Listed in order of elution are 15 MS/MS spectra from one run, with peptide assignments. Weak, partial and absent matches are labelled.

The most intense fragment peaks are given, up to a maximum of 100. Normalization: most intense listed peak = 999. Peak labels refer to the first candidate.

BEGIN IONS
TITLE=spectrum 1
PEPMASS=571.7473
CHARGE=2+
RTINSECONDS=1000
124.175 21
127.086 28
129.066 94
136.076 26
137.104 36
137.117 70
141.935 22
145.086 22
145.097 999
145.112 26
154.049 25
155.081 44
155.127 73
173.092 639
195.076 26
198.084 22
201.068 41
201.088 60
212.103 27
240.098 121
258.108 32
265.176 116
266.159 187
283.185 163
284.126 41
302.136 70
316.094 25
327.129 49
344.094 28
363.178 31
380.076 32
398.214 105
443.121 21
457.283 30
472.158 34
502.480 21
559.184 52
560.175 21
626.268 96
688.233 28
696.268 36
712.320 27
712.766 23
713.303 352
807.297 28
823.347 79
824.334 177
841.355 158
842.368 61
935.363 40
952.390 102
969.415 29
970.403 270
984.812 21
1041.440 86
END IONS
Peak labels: y1 155.127, y2 283.185, y3 398.214, y4 626.268, y5 713.303, y6 841.355, y7 970.403, y8 1041.440, b2 173.092, b3 302.136, y1-H2O 137.117, y2-H2O 265.176, y2-NH3 266.159, y5-NH3 696.268, y6-H2O 823.347, y6-NH3 824.334, y7-H2O 952.390, b2-H2O 155.081, b3-H2O 284.126, a2 145.097, int AE 201.088, int EQ-H2O 240.098, int EQ 258.108, int SC[+125.0477] 316.094, int C[+125.0477]D 344.094, int QSC[+125.0477]D 559.184
Likeliest peptide: TAEQSC[+125.0477]DQK[+8.0142]
Certainty: 90%
Lower-ranked matches: nothing close

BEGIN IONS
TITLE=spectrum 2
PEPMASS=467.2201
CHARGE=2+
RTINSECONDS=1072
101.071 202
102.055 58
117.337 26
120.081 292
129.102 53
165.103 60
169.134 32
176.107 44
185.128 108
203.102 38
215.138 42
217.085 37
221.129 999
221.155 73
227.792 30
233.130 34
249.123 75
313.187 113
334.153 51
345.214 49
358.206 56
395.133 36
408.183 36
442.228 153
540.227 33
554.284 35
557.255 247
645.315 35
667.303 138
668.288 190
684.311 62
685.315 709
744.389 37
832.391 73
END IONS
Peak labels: y1 185.128, y2 313.187, y3 442.228, y4 557.255, y5 685.315, y6 832.391, b2 249.123, y4-NH3 540.227, y5-H2O 667.303, y5-NH3 668.288, y5-H2O++ 334.153, y6-NH3++ 408.183, a2 221.129, imm. Q 101.071, imm. E 102.055, imm. F 120.081
Likeliest peptide: TFQDEQR(+10.01)
Certainty: 99%
Lower-ranked matches: nothing close

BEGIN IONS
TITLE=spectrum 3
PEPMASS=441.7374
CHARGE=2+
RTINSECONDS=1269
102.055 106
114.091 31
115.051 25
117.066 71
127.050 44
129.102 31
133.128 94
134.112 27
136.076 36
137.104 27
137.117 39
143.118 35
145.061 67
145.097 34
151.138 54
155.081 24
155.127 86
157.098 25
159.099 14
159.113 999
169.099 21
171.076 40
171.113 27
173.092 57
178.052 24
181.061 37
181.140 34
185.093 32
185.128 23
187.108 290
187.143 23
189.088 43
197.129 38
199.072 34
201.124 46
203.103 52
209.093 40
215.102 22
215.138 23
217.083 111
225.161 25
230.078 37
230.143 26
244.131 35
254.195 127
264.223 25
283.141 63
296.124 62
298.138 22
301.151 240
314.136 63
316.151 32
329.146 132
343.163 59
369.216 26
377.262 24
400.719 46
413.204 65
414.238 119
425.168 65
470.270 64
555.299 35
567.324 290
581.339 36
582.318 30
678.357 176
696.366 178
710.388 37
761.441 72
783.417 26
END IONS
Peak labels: y1 155.127, y2 254.195, y4 470.270, y5 567.324, y6 696.366, b2 187.108, b3 316.151, b4 413.204, y1-H2O 137.117, y6-H2O 678.357, b2-H2O 169.099, b3-H2O 298.138, a2 159.113, int PS-CO 157.098, int PS 185.093, int SE-CO 189.088, int SE-H2O 199.072, int SE 217.083, int EPS-H2O 296.124, int EPS 314.136, imm. E 102.055
Likeliest peptide: SVEPSEVK(+8.01)
Certainty: 98%
Lower-ranked matches: nothing close

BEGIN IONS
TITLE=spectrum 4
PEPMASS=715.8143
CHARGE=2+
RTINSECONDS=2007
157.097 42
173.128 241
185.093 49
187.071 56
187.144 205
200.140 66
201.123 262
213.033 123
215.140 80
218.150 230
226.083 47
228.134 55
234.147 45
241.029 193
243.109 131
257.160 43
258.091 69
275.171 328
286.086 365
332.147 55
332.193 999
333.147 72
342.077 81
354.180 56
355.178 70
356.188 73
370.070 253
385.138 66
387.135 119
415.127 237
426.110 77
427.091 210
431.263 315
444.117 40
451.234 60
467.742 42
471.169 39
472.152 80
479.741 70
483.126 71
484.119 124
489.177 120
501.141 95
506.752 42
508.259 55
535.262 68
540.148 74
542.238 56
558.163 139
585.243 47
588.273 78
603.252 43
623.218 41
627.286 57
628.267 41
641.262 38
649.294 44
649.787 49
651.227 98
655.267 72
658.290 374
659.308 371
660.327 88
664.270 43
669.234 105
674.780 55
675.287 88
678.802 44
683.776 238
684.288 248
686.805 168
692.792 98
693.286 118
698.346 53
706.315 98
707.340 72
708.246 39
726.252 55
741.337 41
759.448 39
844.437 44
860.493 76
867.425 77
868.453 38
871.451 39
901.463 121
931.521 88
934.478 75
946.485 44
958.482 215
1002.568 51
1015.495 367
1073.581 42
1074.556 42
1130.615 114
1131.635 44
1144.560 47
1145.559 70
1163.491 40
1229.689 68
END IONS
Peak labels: y2 218.150, y3 275.171, y4 332.193, y5 431.263, y6 659.308, y8 958.482, y8++ 479.741, y9 1015.495, y9++ 508.259, y10 1144.560, b2 286.086, b3 415.127, b4 472.152, y2-H2O 200.140, y2-NH3 201.123, y3-H2O 257.160, a2 258.091, a3 387.135, prec-H2O++ 706.315, int GK[+114.0429]GC[+125.0477] 585.243, y10 M+1 1145.559
Likeliest peptide: C[+125.0477]GEGK[+114.0429]GC[+125.0477]VGGAK picked at isotope +1
Certainty: 75%
Lower-ranked matches: C[+125.0477]GEGGK[+114.0429]C[+125.0477]VGGAK picked at isotope +1 10%; something unlisted 15%

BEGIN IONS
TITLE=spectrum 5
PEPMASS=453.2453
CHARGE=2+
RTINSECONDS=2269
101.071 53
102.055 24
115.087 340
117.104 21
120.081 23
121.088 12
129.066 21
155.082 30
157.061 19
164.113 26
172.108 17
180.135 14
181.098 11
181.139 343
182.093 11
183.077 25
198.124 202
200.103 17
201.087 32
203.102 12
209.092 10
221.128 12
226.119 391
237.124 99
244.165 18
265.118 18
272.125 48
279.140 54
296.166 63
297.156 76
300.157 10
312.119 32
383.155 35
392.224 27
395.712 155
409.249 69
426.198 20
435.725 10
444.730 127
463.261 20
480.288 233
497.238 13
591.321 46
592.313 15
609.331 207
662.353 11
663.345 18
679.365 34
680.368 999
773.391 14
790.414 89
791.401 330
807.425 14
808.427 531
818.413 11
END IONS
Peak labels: nothing assigned
Likeliest peptide: unknown

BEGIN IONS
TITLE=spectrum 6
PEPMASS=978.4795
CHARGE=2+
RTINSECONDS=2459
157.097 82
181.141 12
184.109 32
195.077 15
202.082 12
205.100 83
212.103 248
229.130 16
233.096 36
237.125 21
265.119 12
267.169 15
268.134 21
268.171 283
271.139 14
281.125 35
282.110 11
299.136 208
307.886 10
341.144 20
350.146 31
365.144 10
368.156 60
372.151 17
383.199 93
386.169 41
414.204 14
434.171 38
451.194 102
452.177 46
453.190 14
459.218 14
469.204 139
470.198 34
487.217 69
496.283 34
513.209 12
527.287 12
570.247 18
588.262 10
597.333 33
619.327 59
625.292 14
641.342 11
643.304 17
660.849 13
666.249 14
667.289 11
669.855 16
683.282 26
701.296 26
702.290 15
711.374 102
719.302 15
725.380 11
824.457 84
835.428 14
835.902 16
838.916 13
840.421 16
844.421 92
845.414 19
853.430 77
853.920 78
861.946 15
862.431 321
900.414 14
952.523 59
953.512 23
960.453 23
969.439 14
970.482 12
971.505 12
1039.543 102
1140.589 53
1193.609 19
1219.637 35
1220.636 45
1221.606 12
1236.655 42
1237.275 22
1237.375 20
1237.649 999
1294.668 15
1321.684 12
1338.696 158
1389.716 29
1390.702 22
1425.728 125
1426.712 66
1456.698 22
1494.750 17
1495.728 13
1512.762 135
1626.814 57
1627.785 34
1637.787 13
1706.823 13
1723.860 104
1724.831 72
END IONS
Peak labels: y1 181.141, y2 268.171, y3 383.199, y4 496.283, y5 597.333, y6 711.374, y7 824.457, y8 952.523, y9 1039.543, y10 1140.589, y11 1237.649, y11++ 619.327, y12 1338.696, y12++ 669.855, y13 1425.728, y14 1512.762, y15 1626.814, y16 1723.860, y16++ 862.431, b2 233.096, b7 719.302, y11-H2O 1219.637, y12-H2O++ 660.849, y14-H2O 1494.750, y14-NH3 1495.728, y16-NH3 1706.823, y16-H2O++ 853.430, y16-NH3++ 853.920, b5-H2O 513.209, b7-H2O 701.296, a2 205.100, int PN-CO 184.109, int NS 202.082, int PN 212.103, int PNS-H2O 281.125, int PNS 299.136, int PNSS 386.169, int PNSST 487.217, y11-H2O M+1 1220.636
Likeliest peptide: TMPNSSTPTSQINTIDSR(+6.02)
Certainty: 99%
Lower-ranked matches: nothing close

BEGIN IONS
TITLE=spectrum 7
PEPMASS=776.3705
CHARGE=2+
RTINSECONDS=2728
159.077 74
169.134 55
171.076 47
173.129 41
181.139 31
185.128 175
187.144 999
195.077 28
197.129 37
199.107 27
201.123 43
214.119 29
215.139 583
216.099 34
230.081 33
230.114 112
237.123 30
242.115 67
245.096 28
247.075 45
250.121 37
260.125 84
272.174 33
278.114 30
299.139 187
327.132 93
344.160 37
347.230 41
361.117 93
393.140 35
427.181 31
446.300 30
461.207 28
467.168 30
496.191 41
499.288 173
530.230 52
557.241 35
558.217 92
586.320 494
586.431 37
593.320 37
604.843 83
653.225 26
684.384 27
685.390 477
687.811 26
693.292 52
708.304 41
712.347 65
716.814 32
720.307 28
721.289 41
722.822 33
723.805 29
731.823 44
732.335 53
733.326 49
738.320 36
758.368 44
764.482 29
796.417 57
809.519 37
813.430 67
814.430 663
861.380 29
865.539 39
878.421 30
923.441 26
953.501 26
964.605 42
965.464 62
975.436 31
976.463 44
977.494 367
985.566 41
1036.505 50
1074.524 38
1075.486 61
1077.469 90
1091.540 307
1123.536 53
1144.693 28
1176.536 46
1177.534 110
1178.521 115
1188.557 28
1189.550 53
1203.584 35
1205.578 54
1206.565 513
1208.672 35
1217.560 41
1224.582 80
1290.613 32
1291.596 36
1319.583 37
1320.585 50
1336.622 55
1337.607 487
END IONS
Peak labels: y1 185.128, y5 499.288, y6 586.320, y7 685.390, y8 814.430, y9 977.494, y10 1091.540, y11 1206.565, y12 1337.607, b2 215.139, b4 461.207, b6 738.320, y8-H2O 796.417, y11-H2O 1188.557, y12-H2O 1319.583, y12-NH3 1320.585, b2-H2O 197.129, b5-H2O 557.241, b6-H2O 720.307, b6-NH3 721.289, a2 187.144, int GT 159.077, int TV-CO 173.129, int TV 201.123, int GGT 216.099, int MD 247.075, int NY-CO 250.121, int NY 278.114, int MDN 361.117, int DNY 393.140
Likeliest peptide: TLMDNYEVSGGTVR(+10.01)
Certainty: 99%
Lower-ranked matches: nothing close

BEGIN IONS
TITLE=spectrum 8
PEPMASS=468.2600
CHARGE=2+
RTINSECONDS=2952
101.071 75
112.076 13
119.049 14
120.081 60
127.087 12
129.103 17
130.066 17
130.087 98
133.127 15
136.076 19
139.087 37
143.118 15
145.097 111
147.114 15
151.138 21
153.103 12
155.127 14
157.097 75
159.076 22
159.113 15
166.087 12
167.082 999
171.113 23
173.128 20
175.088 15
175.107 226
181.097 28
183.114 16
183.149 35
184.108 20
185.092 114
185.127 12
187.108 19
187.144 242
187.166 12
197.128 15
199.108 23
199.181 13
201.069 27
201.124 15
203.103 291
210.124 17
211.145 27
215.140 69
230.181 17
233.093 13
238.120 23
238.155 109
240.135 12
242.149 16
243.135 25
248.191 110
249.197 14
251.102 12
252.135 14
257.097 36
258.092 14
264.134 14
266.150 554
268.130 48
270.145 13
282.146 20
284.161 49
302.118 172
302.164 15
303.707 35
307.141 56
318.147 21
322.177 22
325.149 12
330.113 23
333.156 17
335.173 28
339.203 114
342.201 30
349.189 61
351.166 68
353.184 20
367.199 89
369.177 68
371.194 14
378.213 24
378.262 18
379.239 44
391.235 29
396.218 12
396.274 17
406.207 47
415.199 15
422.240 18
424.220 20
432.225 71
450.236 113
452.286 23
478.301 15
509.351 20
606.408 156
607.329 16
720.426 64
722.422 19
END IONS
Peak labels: nothing assigned
Likeliest peptide: unidentified

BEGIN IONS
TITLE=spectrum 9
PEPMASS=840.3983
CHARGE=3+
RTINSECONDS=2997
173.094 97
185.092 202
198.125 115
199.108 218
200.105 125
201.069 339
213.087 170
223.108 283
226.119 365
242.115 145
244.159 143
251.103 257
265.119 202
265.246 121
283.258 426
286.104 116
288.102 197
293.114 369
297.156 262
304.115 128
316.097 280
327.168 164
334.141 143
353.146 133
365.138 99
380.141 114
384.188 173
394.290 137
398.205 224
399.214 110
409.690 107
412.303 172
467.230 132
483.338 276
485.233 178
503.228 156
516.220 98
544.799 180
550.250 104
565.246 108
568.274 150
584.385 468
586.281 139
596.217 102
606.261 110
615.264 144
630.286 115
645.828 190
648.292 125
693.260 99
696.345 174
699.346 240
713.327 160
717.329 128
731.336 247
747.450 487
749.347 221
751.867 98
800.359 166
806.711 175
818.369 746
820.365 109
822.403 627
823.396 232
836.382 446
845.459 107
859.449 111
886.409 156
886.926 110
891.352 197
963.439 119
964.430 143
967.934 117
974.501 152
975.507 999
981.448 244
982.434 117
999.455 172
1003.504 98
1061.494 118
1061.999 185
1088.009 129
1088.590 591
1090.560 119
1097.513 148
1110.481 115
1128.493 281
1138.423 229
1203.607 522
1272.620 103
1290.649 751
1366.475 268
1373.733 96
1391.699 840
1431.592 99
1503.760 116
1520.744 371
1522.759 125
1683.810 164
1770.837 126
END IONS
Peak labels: y2 283.258, y3 412.303, y4 483.338, y5 584.385, y6 747.450, y7 975.507, y8 1088.590, y8++ 544.799, y9 1203.607, y10 1290.649, y10++ 645.828, y11 1391.699, y12 1520.744, y13 1683.810, y14 1770.837, y17++ 1061.494, y20+++ 806.711, b2 199.108, b3 327.168, b4 398.205, b5 485.233, b6 586.281, b7 749.347, b8 836.382, b10 1128.493, b13 1431.592, y2-H2O 265.246, y3-H2O 394.290, y12-H2O++ 751.867, y18-H2O++ 1088.009, b5-H2O 467.230, b6-H2O 568.274, b7-H2O 731.336, b8-H2O 818.369, b10-H2O 1110.481, int TA 173.094, int PQ-CO 198.125, int QA 200.105, int YS-CO 223.108, int PQ 226.119, int YS 251.103, int TY 265.119, int TSD-H2O 286.104, int YE 293.114, int PQA 297.156, int TSD 304.115, int PQAS 384.188, int LC[+125.0477]YT 606.261, y17++ M+1 1061.999
Likeliest peptide: TPQASTYSYETSDLC[+125.0477]YTAEK[+4.0251]K[+4.0251]
Certainty: 75%
Lower-ranked matches: PTQASTYSYETSDLC[+125.0477]YTAEK[+4.0251]K[+4.0251] 15%

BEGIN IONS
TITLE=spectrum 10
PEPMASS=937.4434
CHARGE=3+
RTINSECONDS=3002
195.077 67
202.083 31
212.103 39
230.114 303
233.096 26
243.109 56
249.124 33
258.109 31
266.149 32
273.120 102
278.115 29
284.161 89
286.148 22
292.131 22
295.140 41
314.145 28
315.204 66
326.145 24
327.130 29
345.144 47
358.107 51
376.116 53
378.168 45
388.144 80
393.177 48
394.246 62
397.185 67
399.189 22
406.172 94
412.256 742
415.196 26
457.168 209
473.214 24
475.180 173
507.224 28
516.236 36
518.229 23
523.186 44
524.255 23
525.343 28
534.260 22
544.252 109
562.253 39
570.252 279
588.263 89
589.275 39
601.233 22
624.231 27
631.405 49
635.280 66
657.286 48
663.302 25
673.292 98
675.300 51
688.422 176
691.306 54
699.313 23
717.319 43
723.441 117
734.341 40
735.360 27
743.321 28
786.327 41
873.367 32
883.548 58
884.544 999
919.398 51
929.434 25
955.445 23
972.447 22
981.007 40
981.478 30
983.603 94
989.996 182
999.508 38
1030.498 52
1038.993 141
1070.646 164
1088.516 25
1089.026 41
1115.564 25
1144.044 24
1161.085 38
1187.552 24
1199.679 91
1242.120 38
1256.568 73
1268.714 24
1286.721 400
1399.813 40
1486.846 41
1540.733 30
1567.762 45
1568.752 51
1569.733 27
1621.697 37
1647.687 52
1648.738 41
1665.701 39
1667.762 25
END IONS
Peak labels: y3 315.204, y4 412.256, y5 525.343, y7 723.441, y10 1115.564, y18++ 1038.993, y19++ 1088.516, b2 230.114, b3 393.177, b4 507.224, b5 635.280, b6 734.341, y4-H2O 394.246, y18-H3PO4++ 989.996, y20-NH3++ 1144.044, y22-H3PO4++ 1242.120, b2-H2O 212.103, b6-NH3 717.319, int PPA 266.149, int VPS 284.161, int QYN 406.172, y19++ M+1 1089.026
Likeliest peptide: TQYNQVPSEDFERTPQS(+79.97)PTLPPAK
Certainty: 85%
Lower-ranked matches: something unlisted 15%

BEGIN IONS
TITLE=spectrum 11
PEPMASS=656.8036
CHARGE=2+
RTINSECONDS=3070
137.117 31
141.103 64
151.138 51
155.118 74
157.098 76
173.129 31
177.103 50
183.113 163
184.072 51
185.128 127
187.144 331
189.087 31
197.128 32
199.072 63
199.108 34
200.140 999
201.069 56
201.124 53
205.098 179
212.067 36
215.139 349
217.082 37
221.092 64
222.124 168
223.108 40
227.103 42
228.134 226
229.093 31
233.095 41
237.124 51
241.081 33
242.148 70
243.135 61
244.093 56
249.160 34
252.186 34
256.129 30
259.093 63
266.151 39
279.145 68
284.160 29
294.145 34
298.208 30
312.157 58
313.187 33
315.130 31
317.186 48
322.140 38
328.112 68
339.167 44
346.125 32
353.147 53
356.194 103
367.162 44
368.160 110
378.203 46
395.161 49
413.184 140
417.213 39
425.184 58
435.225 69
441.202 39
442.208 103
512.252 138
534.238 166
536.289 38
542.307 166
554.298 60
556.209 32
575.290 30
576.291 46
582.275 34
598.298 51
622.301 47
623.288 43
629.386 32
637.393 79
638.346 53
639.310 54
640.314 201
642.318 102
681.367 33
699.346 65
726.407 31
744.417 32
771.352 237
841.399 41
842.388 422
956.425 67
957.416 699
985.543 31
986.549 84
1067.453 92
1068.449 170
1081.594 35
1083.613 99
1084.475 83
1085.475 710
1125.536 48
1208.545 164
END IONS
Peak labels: y1 185.128, y2 413.184, y3 512.252, y4 640.314, y5 771.352, y6 842.388, y7 957.416, y8 1085.475, b2 228.134, b3 356.194, y4-H2O 622.301, y4-NH3 623.288, y8-NH3 1068.449, y8-H2O++ 534.238, b3-NH3 339.167, a2 200.140, int LQ 242.148, int QD 244.093, int QDA 315.130
Likeliest peptide: NLQDAMQVC[+125.0477]R[+10.0083]
Certainty: 90%
Lower-ranked matches: nothing close

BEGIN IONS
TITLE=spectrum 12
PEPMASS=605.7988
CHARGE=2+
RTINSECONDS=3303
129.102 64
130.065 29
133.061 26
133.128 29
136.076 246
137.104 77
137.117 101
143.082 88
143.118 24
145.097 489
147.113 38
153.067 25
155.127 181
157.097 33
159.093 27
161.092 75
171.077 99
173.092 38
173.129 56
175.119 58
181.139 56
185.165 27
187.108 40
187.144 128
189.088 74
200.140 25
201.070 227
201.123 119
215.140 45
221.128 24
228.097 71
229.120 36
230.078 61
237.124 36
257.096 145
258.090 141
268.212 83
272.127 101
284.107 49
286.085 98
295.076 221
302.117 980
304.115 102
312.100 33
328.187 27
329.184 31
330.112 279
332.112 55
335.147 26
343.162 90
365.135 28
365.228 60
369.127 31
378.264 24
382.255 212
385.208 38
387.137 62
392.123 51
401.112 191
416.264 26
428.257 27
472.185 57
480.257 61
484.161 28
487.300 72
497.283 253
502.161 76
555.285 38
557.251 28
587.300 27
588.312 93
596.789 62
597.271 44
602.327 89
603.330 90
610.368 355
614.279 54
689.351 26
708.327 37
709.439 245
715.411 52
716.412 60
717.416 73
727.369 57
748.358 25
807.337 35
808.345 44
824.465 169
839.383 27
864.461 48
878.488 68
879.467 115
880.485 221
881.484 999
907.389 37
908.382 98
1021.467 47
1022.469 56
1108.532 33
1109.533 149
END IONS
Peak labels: y1 155.127, y2 268.212, y3 382.255, y4 497.283, y5 610.368, y6 709.439, y7 824.465, y8 881.484, y9 1109.533, b2 330.112, b3 387.137, b4 502.161, y1-H2O 137.117, y3-NH3 365.228, y4-NH3 480.257, y8-NH3 864.461, b2-H2O 312.100, b3-H2O 369.127, a2 302.117, prec-H2O++ 596.789, int LD-CO 201.123, int LD 229.120, int DN 230.078, int C[+125.0477]G-CO 258.090, int GDV 272.127, int C[+125.0477]G 286.085, int DVL 328.187, int LDN 343.162, int GDVL 385.208, int C[+125.0477]GD 401.112
Likeliest peptide: TC[+125.0477]GDVLDNLK[+8.0142]
Certainty: 90%
Lower-ranked matches: nothing close

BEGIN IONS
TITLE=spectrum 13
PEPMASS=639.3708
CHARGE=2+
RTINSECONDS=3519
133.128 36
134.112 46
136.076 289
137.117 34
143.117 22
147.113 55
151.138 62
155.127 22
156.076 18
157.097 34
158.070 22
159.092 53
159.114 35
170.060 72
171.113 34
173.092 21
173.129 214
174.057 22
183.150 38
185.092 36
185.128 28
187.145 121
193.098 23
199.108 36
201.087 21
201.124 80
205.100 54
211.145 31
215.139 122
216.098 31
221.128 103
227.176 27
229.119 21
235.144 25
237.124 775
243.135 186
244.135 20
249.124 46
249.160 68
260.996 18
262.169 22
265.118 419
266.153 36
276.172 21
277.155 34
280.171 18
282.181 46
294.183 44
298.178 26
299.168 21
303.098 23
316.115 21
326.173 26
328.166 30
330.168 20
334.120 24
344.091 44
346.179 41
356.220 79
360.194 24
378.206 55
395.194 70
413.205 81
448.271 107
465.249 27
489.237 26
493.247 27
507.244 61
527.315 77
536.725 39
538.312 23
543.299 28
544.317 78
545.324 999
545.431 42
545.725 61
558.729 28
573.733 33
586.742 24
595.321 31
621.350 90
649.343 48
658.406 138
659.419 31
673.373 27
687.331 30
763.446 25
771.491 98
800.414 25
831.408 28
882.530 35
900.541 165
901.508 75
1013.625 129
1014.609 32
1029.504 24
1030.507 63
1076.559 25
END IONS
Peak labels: y1 151.138, y4 448.271, y5 545.324, y6 658.406, y7 771.491, y8 900.541, y9 1013.625, b2 265.118, b3 378.206, b4 507.244, y1-H2O 133.128, y1-NH3 134.112, y2-H2O 262.169, y5-H2O 527.315, y8-H2O 882.530, b3-H2O 360.194, b4-H2O 489.237, a2 237.124, int AE-CO 173.092, int LP-CO 183.150, int AE 201.087, int LP 211.145, int IE-CO 215.139, int LL 227.176, int IE 243.135, int YI-CO 249.160, int YI 277.155, int IEL 356.220, int PPAE 395.194, imm. Y 136.076
Likeliest peptide: TYIELLPPAEK(+4.03)
Certainty: 99%
Lower-ranked matches: nothing close

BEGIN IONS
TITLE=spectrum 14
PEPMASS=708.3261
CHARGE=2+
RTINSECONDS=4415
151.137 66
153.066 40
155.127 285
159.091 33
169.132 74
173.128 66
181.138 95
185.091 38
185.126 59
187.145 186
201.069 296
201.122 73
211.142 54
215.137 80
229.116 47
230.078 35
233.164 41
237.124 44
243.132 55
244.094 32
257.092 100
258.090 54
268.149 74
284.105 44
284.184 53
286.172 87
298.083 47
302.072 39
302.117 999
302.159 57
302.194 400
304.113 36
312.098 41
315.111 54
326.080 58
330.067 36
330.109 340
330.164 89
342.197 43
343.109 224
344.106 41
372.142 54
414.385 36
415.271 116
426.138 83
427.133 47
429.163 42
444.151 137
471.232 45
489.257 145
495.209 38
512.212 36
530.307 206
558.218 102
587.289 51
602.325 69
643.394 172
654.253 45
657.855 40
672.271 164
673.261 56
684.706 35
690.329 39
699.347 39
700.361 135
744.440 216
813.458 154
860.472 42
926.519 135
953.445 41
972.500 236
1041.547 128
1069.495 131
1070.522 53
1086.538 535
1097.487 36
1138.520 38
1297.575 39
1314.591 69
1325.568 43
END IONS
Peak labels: y1 155.127, y2 302.194, y3 415.271, y4 530.307, y5 643.394, y6 744.440, y7 972.500, y8 1086.538, y9 1314.591, b2 330.109, b3 444.151, y2-H2O 284.184, y8-NH3 1069.495, y9-NH3 1297.575, b2-H2O 312.098, b3-H2O 426.138, b3-NH3 427.133, a2 302.117, int TL-CO 187.145, int LD-CO 201.122, int TL 215.137, int LD 229.116, int C[+125.0477]N-CO 315.111, int TLD 330.164, int C[+125.0477]N 343.109
Likeliest peptide: TC[+125.0477]NC[+125.0477]TLDIFK[+8.0142]
Certainty: 90%
Lower-ranked matches: nothing close

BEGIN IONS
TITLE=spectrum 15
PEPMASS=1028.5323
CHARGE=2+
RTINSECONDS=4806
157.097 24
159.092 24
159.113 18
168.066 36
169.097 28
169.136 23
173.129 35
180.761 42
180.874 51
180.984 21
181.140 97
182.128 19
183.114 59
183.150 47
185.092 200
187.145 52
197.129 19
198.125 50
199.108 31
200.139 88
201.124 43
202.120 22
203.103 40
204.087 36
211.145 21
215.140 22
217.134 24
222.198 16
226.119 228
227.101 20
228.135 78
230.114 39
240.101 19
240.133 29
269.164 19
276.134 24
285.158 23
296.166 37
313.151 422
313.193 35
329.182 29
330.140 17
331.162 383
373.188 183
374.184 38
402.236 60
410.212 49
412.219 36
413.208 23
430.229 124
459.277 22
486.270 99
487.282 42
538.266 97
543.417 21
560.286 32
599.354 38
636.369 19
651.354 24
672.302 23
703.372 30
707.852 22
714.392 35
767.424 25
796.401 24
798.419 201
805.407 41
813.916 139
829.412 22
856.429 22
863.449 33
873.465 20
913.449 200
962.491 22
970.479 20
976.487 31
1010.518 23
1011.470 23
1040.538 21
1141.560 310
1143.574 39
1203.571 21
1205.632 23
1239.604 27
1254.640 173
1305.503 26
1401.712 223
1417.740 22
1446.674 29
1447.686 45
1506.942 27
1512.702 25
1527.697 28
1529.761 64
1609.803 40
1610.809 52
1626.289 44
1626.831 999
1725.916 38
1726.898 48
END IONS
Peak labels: y1 181.140, y2 296.166, y3 410.212, y4 538.266, y5 651.354, y6 798.419, y7 913.449, y9 1141.560, y10 1254.640, y11 1401.712, y12 1529.761, y13 1626.831, y13++ 813.916, y14 1725.916, y14++ 863.449, b2 203.103, b3 331.162, b4 430.229, y13-NH3 1609.803, y13-NH3++ 805.407, b2-H2O 185.092, b3-H2O 313.151, b4-H2O 412.219, b4-NH3 413.208, a4 402.236, int VP 197.129, int PQ-CO 198.125, int QV-CO 200.139, int TQ-CO 202.120, int PQ 226.119, int QV 228.135, int TQ 230.114, int QF 276.134, int TQV 329.182, int PQF 373.188, int PQFI 486.270, int PQFIL 599.354, y13-NH3 M+1 1610.809
Likeliest peptide: TTQVPQFILDDFIQNDR(+6.02)
Certainty: 99%
Lower-ranked matches: nothing close

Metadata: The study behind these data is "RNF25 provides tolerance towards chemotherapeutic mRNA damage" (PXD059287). Material from Homo sapiens was analysed. Experimental condition: strain: HAP1; material: cells; dose: 5 µM; time: 4 hours; extract: diGly (ubiquitin remnant) peptide enrichment. Protease for the digest: trypsin. The fragmentation method was HCD, and the measurements were made on Q Exactive Plus.